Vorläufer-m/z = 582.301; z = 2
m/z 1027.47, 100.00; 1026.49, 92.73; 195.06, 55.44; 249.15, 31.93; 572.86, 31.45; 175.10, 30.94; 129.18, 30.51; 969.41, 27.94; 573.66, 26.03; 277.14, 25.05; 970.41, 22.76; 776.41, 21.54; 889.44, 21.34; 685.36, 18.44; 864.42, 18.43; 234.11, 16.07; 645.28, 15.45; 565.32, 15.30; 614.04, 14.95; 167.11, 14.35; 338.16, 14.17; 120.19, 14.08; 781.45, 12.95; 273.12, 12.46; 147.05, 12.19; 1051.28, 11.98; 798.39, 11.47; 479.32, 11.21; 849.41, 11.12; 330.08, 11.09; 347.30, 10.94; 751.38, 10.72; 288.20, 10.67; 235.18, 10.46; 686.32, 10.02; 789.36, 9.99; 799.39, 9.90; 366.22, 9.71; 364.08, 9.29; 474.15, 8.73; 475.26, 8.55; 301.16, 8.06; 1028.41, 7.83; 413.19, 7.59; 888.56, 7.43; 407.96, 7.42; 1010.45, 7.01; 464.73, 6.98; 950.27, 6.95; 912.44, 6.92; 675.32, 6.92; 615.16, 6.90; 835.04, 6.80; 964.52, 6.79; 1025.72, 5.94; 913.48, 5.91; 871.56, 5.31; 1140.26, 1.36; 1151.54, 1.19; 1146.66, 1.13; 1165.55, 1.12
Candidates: {"HGGNLFSLYR": "confident"}
Modifications: none
Theoretical neutral mass: 1162.5883 Da
Observed mass: 1162.587 Da
Peak assignments: 120.19 [immonium F]; 167.11 [a2]; 175.10 [y1]; 195.06 [b2]; 234.11 [b3-H2O]; 338.16 [y2]; 366.22 [b4]; 479.32 [b5]; 572.86 [prec-H2O(2+)]; 685.36 [y5]; 686.32 [y5 iso1]; 781.45 [y6-NH3]; 798.39 [y6]; 912.44 [y7]; 969.41 [y8]; 1026.49 [y9]

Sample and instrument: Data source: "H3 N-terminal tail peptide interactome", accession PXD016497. Taxon: Xenopus laevis. The sample: material: egg extract; extract: biotinylated H3.3 N-terminal tail peptide pull-down, streptavidin beads. The enzyme used for digestion was trypsin. Instrument and fragmentation method: Orbitrap Fusion, HCD. Fragments were measured at unit resolution, so match them within 0.5 m/z.